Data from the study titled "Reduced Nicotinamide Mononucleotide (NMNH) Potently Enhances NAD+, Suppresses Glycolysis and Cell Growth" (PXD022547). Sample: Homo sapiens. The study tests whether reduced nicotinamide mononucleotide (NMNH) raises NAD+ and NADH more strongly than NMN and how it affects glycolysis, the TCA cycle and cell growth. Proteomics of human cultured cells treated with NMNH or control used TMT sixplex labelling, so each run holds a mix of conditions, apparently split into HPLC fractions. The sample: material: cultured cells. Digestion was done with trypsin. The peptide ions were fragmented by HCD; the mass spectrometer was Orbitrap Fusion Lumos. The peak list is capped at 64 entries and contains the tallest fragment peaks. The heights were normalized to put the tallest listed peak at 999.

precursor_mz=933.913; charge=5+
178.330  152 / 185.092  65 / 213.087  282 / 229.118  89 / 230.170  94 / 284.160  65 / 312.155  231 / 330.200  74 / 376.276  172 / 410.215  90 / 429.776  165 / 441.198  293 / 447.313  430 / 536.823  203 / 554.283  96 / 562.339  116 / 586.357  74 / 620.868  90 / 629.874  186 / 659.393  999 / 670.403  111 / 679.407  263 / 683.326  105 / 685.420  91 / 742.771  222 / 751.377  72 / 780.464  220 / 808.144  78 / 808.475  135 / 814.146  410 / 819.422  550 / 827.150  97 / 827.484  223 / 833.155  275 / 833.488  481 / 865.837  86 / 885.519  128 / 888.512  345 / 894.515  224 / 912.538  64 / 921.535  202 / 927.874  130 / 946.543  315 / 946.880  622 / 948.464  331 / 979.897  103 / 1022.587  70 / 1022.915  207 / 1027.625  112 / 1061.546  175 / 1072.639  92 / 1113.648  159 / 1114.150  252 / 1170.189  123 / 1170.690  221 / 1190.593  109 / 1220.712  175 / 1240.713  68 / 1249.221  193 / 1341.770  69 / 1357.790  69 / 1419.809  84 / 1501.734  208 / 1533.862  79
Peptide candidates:
- (+229.16)-VK(+229.16)GDVDVSVPK(+229.16)LEGDLTGPSVGVEVPDVELEC(+57.02)PDAK(+229.16) [99%]
Mods: a TMT 6/10/11-plex tag on the N-terminus, a TMT 6/10/11-plex tag on K2, a TMT 6/10/11-plex tag on K11, carbamidomethylation on C32 and a TMT 6/10/11-plex tag on K36
Chemical formula: C194[13C]16H346N44[15N]4O67S
Calculated mass: 4664.5282 Da
Bond coverage: 22 of 35
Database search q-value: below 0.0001
Organism: Homo sapiens
Neutral mass: 4664.529 Da
Annotated peaks:
int PS: 185.092
int PD: 213.087
int DL: 229.118
whole tag: 230.170
int SVP: 284.160
int VPD: 312.155
y(4)^2: 330.200
y(1): 376.276
y(5)^2: 410.215
b(4)^2: 429.776
int EVPD: 441.198
y(2): 447.313
b(6)^2: 536.823
int PDVEL: 554.283
y(3): 562.339
b(7)^2: 586.357
b(8)-H2O^2: 620.868
b(8)^2: 629.874
y(4): 659.393
b(9)-H2O^2: 670.403
b(9)^2: 679.407
int PDVELE: 683.326
b(13)^3: 685.420
b(15)^3: 742.771
y(11)^2: 751.377
b(16)^3: 780.464
b(17)^3: 814.146
y(5): 819.422
b(18)^3: 833.155
b(18)^3 isotope: 833.488
b(20)^3: 894.515
b(22)^3: 946.543
b(22)^3 isotope: 946.880
y(6): 948.464
b(24)^3: 1022.587
b(24)^3 isotope: 1022.915
b(13)^2: 1027.625
y(7): 1061.546
b(6): 1072.639
b(15)^2: 1113.648
b(15)^2 isotope: 1114.150
b(16)^2: 1170.189
b(16)^2 isotope: 1170.690
y(8): 1190.593
b(17)^2: 1220.712
b(18)^2: 1249.221
y(11): 1501.734